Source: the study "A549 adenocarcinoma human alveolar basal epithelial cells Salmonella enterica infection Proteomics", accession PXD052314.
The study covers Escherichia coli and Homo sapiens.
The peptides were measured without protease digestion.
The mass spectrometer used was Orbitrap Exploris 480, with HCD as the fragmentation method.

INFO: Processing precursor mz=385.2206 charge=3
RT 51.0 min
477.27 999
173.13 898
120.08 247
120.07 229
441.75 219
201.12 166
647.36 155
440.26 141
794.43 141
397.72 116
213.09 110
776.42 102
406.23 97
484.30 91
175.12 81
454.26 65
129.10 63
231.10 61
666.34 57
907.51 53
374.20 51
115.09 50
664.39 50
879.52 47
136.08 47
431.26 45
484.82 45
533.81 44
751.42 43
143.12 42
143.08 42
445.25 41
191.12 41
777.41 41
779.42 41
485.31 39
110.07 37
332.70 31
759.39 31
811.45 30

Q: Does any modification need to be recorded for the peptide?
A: No, none.

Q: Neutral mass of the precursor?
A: Taking the proton mass 1.00728 off the m/z and then multiplying by 3 gives 1152.640 Da.

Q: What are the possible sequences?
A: SLAAFYGRLR (99%)

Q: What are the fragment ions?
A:
| m/z | ion |
|---|---|
| 175.12 | y1 |
| 664.39 | y5 |
| 332.70 | y5^2 |
| 811.45 | y6 |
| 406.23 | y6^2 |
| 441.75 | y7^2 |
| 477.27 | y8^2 |
| 533.81 | y9^2 |
| 201.12 | b2 |
| 484.30 | y4-17 |
| 647.36 | y5-17 |
| 794.43 | y6-17 |
| 397.72 | y6-17^2 |
| 173.13 | a2 |
| 115.09 | internal AA-28 |
| 143.08 | internal AA |
| 120.08 | imm F |
| 136.08 | imm Y |

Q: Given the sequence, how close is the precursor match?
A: By calculation the m/z is 385.2207, which means an error of -0.4 ppm.

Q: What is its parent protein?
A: Nucleoredoxin (NXN, Q6DKJ4, Homo sapiens), residues 52 to 61.

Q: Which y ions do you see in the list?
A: y1, y5, y6, y7, y8 and y9.